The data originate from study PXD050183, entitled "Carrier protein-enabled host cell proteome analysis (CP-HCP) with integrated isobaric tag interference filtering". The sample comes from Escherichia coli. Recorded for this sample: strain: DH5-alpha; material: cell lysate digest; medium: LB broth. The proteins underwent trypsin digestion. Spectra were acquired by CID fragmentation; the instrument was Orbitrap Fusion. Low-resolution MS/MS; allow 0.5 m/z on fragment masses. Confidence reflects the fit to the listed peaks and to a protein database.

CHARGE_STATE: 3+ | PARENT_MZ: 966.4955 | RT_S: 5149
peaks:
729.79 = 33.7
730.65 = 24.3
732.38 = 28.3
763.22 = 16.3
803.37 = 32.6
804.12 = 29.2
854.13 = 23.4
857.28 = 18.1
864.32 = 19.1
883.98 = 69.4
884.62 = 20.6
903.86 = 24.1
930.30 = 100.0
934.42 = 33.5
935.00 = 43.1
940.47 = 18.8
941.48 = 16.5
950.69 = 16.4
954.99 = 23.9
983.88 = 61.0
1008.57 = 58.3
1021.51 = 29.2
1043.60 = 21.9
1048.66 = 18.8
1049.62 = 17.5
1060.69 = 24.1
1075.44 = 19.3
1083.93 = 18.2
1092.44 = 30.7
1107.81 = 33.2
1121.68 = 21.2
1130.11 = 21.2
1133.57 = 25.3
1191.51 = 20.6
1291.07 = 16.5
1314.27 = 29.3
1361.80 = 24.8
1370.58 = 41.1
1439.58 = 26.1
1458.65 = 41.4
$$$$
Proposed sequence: [+229.1629]-AGEEFTIDVTFPEEYHAENLK[+229.1629] (confidence 0.90)
Modifications: a TMT 6/10/11-plex tag on the N-terminus and a TMT 6/10/11-plex tag on K21
Precursor mass error: +3.8 ppm
Intensity explained: 28%
Backbone bonds with an ion: 8 of 20
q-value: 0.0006
From protein: Trigger factor (tig, P0A851)
Residues: 207-227
Protein's organism: Escherichia coli
Interpreted peaks: 729.79 -> y10++, 732.38 -> y4, 763.22 -> b5, 803.37 -> y5, 854.13 -> y12++, 864.32 -> b6, 903.86 -> y13++, 940.47 -> y6, 1083.93 -> b17++, 1092.44 -> b8, 1191.51 -> b9, 1439.58 -> b11, 1458.65 -> y10